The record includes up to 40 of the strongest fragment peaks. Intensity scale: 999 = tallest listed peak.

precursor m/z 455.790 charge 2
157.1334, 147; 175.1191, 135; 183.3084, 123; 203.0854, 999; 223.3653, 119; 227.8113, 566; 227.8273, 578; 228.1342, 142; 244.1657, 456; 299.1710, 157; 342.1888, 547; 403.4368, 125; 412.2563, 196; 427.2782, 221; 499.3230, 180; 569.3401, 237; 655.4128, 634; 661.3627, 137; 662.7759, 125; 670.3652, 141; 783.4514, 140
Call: AALGVAALPK, probability 90%
Molecular formula: C42H75N11O11
Backbone bonds with an ion: 3 of 9
Observed mass: 909.565 Da
Ion assignments:
* 228.1342 = internal GVA
* 244.1657 = y2+
* 299.1710 = internal GVAA
* 412.2563 = b5+
* 499.3230 = y5+
* 655.4128 = y7+

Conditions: The peptides result from digestion with trypsin. Spectrometer: Orbitrap Exploris 240.